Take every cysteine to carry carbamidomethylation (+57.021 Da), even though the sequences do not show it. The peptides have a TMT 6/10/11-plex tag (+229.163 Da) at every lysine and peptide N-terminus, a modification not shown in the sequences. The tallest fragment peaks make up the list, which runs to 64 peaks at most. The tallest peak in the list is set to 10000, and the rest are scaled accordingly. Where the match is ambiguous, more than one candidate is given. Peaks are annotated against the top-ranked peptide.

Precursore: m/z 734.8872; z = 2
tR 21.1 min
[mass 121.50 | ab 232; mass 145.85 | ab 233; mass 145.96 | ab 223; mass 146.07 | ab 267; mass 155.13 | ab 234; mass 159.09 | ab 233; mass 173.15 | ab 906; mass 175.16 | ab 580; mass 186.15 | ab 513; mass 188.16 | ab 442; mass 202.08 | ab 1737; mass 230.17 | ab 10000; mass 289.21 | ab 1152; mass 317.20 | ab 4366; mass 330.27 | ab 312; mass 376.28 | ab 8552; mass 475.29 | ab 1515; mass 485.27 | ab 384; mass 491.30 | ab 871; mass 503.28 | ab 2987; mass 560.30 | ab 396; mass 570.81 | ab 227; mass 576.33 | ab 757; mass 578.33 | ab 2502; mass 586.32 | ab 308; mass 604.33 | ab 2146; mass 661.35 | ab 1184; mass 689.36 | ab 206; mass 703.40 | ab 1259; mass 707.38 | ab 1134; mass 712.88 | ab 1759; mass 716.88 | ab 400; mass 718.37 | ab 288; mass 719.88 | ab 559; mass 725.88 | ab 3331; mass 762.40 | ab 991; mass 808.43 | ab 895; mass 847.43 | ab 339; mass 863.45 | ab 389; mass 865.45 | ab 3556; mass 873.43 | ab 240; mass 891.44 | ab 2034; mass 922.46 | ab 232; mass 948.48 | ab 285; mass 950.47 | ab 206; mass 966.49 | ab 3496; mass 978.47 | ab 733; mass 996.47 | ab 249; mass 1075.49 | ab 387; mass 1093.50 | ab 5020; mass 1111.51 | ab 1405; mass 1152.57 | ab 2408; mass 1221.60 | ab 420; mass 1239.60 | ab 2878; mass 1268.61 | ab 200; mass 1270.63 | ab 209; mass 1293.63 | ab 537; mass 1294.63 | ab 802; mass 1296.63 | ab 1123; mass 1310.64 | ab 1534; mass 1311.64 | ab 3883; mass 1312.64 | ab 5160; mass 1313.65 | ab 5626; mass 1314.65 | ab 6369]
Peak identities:
- whole tag, 230.17
- y1, 376.28
- b8, 1093.50
- b1, 317.20
- y6, 865.45
- y7, 966.49
- p-H2O++, 725.88
- b2, 503.28
- y3, 578.33
- y8, 1152.57
- b3, 604.33
- b6, 891.44
- a2, 475.29
- b4, 661.35
- a1, 289.21
- y4, 707.38
- b5, 762.40
- y5, 808.43
- y2, 491.30
- a3, 576.33
- b7, 978.47
- a6, 863.45
- b8-H2O, 1075.49
- b2-H2O, 485.27
- y6-H2O, 847.43
- b3-H2O, 586.32
- y7-H2O, 948.48
- b6-H2O, 873.43
- W immonium, 159.09
- y4-H2O, 689.36
- a7, 950.47
Shortlist:
1) SWTGTESDK [99%]
Mods: only the fixed ones
Chemical formula: C58[13C]8H103N13[15N]2O22
Calculated mass: 1467.7611 Da
Share of listed intensity explained: 60%
Cleavages seen: 8 of 8
From protein: Alpha-2-macroglobulin domain-containing protein (EU348_02905, A0A411DIF3)

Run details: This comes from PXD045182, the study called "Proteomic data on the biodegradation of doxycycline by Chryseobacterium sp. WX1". Species: Chryseobacterium sp. P567. The sample: strain: WX1; material: cells; time: 24 h; medium: doxycycline degradation medium. Proteolytic enzyme: trypsin. Fragment spectra were generated by HCD and measured on Orbitrap Exploris 480.